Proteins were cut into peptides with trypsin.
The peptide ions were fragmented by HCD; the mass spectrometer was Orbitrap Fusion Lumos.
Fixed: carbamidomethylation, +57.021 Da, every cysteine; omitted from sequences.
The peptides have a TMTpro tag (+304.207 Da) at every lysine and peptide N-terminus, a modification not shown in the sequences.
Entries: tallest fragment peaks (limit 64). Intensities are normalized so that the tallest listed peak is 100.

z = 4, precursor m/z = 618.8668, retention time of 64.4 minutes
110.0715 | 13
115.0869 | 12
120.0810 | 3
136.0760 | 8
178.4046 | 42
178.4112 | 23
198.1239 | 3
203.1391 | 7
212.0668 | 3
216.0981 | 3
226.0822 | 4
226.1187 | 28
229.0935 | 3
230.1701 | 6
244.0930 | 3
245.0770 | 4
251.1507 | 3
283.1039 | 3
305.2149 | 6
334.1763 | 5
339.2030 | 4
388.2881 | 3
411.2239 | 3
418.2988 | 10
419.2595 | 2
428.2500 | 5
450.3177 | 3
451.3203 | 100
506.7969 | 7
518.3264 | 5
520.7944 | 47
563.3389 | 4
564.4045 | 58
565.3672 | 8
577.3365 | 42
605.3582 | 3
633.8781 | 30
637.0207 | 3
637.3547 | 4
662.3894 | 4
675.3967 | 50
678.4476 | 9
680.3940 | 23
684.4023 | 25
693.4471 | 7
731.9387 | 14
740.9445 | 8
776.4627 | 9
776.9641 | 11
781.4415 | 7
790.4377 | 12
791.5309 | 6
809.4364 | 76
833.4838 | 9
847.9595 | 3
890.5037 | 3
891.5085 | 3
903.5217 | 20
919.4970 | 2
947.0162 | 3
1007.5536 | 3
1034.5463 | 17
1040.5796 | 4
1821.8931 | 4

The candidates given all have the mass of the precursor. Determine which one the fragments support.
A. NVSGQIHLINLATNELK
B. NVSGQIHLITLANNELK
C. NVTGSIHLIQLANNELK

B, i.e. NVSGQIHLITLANNELK.

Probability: 99%
Identified fragments:
110.0715  immonium H
216.0981  internal NE-CO
226.0822  internal NE-H2O
229.0935  internal NN
244.0930  internal NE
251.1507  internal IH
305.2149  whole tag
419.2595  b1
451.3203  y1
518.3264  b2
520.7944  b7^2
564.4045  y2
577.3365  b8^2
605.3582  b3
633.8781  b9^2
675.3967  b10-H2O^2
684.4023  b10^2
693.4471  y3
731.9387  b11-H2O^2
740.9445  b11^2
776.4627  b12^2
776.9641  b12^2+i
790.4377  b5
833.4838  b13^2
890.5037  b14^2
903.5217  b6
1040.5796  b7